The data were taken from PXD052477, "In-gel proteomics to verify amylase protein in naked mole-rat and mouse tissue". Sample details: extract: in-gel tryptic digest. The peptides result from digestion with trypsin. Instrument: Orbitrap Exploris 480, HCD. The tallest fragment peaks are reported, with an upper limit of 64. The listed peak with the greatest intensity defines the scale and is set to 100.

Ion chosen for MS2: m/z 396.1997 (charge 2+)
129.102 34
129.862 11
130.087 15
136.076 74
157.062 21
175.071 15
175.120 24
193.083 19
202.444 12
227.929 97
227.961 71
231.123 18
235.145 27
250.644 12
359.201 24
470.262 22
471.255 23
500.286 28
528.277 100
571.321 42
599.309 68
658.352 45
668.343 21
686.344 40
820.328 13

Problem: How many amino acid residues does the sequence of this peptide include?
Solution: It contains 7 residues.

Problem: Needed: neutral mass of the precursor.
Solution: 790.385 Da, found by subtracting 1.00728 from the m/z and multiplying the difference by 2.

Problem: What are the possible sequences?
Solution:
1. LREEASS [very likely, 90%]

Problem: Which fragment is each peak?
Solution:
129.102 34 ?
129.862 11 ?
130.087 15 ?
136.076 74 ?
157.062 21 ?
175.071 15 y_2-H2O
175.120 24 ?
193.083 19 y_2
202.444 12 ?
227.929 97 ?
227.961 71 ?
231.123 18 ?
235.145 27 ?
250.644 12 ?
359.201 24 ?
470.262 22 ?
471.255 23 ?
500.286 28 a_4
528.277 100 b_4
571.321 42 a_5
599.309 68 b_5
658.352 45 a_6
668.343 21 b_6-H2O
686.344 40 b_6
820.328 13 ?